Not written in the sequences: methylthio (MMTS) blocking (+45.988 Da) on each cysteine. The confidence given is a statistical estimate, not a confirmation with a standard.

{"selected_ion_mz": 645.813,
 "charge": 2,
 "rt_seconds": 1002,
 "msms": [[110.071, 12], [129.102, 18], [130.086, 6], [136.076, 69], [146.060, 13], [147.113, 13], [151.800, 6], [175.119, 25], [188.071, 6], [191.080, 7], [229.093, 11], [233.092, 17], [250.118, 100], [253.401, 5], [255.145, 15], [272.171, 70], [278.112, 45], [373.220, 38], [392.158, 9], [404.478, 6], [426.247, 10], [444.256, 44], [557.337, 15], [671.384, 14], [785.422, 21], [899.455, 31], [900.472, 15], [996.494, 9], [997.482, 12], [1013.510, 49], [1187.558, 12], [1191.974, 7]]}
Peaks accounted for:
  136.076 Y immonium
  175.119 y1
  229.093 NN internal
  250.118 a2
  255.145 y2-NH3
  272.171 y2
  278.112 b2
  373.220 y3
  392.158 b3
  426.247 y4-H2O
  444.256 y4
  557.337 y5
  671.384 y6
  785.422 y7
  899.455 y8
  996.494 y9-NH3
  1013.510 y9
Matches: {"NYNNNNLATPR": "99%"}
Formula: C53H83N19O19
Calculated monoisotopic mass: 1289.6113 Da
Explained intensity: 79%
Backbone bonds with an ion: 9 of 10

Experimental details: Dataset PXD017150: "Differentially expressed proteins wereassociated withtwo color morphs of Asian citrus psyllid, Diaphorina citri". Organism of origin: Diaphorina citri. The protease used was trypsin. The instrument was Q Exactive.